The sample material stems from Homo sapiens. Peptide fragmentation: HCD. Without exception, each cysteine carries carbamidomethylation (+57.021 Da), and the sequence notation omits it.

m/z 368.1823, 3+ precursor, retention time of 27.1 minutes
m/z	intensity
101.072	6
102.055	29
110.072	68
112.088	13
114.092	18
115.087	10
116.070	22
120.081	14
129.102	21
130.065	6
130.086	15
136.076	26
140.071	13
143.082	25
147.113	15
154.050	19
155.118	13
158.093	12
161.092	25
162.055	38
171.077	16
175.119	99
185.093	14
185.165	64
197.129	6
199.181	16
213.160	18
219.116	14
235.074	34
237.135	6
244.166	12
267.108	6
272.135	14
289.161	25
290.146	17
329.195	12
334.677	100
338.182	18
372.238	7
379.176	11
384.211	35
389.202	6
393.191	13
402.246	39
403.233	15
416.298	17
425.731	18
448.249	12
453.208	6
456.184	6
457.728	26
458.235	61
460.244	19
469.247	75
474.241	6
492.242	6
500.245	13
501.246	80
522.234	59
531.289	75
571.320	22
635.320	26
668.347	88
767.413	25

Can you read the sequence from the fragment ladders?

With a charge of 3+, the precursor at m/z 368.1823 amounts to 1101.525 Da as a neutral molecule.

The y series is read from the C-terminus and starts from water plus a proton (19.018):
y1 175.119: +156.101 = R
y2 289.161: +114.042 = N
y3 402.246: +113.085 = L/I
y4 531.289: +129.043 = E
y5 668.347: +137.058 = H
y6 767.413: +99.066 = V
Interval from the last y ion to the full peptide (MH+): 335.12 = a stretch of undetermined residues

Result: [335.12 Da]VHELNR, incomplete where a mass is shown. L is written for L/I.

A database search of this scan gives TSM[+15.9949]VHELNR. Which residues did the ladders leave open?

335.12: TSM[+15.9949], 335.115 by calculation
The whole peptide comes to 1101.524 Da, against 1101.525 measured.

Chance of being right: 99%
Marked peaks: 102.055 -> imm E | 110.072 -> imm H | 112.088 -> imm R-NH3 | 158.093 -> y1-NH3 | 161.092 -> a2 | 171.077 -> b2-H2O | 175.119 -> y1 | 235.074 -> int(SM[+15.9949]) | 237.135 -> int(VH) | 267.108 -> int(HE) | 272.135 -> y2-NH3 | 289.161 -> y2 | 334.677 -> y5²⁺ | 384.211 -> y6²⁺ | 402.246 -> y3 | 425.731 -> y7-CH4SO²⁺ | 457.728 -> y7²⁺ | 469.247 -> y8-CH4SO²⁺ | 492.242 -> y8-H2O²⁺ | 501.246 -> y8²⁺ | 531.289 -> y4 | 668.347 -> y5 | 767.413 -> y6